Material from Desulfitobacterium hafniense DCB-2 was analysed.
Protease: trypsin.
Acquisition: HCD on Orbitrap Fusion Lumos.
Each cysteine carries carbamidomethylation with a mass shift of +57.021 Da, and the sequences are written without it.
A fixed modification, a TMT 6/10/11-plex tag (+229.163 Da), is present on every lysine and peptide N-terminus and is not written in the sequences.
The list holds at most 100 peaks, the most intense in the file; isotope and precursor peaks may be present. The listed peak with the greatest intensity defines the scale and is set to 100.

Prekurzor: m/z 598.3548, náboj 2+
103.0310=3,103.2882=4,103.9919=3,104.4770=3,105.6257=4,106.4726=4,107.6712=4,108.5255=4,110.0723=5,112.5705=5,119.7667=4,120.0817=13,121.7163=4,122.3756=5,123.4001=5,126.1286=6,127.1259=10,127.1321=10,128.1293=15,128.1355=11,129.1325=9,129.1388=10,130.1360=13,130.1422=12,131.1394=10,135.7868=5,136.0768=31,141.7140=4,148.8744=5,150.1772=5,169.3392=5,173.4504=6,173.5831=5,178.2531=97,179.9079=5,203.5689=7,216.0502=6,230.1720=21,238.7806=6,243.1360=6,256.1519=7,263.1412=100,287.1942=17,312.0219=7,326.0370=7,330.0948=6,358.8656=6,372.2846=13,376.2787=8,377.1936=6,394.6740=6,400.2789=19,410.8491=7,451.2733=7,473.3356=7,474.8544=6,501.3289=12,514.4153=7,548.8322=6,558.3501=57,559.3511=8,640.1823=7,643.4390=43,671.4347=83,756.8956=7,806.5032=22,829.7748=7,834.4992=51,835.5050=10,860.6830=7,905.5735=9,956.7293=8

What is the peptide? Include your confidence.
GITGIYVPF [99%]

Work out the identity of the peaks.
y2 (263.1412) | b5 (671.4347) | b4 (558.3501) | b6 (834.4992) | a5 (643.4390) | imm Y (136.0768) | a6 (806.5032) | cleaved tag (230.1720) | b2 (400.2789) | b1 (287.1942) | reporter (128.1293) | imm F (120.0817) | reporter (130.1360) | a2 (372.2846) | b3 (501.3289) | reporter (130.1422) | reporter (128.1355) | reporter (129.1388) | reporter (131.1394) | reporter (127.1259) | reporter (127.1321) | b6 isotope (835.5050) | reporter (129.1325) | b4 isotope (559.3511) | a3 (473.3356) | reporter (126.1286)

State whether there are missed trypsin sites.
Zero.

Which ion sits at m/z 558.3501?
The peak at m/z 558.3501 is assigned to b4, which represents the first 4 residues (GITG), charge 1+.